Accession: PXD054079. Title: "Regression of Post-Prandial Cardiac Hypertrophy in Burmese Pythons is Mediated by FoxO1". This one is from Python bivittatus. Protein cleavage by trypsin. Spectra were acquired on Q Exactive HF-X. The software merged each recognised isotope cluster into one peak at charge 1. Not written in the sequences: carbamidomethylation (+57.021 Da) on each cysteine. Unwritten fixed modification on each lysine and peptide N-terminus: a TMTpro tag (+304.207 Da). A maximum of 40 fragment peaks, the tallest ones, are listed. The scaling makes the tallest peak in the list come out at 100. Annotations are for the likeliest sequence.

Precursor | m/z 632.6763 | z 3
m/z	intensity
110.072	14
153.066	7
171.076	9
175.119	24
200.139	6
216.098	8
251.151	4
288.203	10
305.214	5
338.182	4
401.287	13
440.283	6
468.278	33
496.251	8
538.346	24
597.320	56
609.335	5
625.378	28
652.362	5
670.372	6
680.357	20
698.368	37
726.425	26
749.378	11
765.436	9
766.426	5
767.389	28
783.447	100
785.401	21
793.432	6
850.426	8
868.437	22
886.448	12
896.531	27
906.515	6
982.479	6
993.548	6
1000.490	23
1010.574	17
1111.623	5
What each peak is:
175.119  y1+
288.203  y2+
401.287  y3+
538.346  y4+
625.378  y5+
726.425  y6+
783.447  y7+
896.531  y8+
1010.574  y9+
1111.623  y10+
468.278  b1+
597.320  b2+
698.368  b3+
785.401  b4+
886.448  b5+
1000.490  b6+
765.436  y7-H2O+
766.426  y7-NH3+
993.548  y9-NH3+
680.357  b3-H2O+
767.389  b4-H2O+
868.437  b5-H2O+
982.479  b6-H2O+
440.283  a1+
670.372  a3+
216.098  internal-TN
251.151  internal-HL
338.182  internal-SHL
110.072  immonium H
305.214  intact tag
Likeliest peptide: YETSTNLGTSHLLR (confident)
Chemical formula: C76[13C]7H135N21[15N]2O27; Backbone bonds with an ion: 13 of 13; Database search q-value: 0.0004; Protein: Cytochrome b-c1 complex subunit 2, mitochondrial (LOC103062051, A0A9F5IWR1); Position in protein: 72-85; Species: Python bivittatus; Measured neutral mass: 1895.007 Da; Order not shown by the fragments: none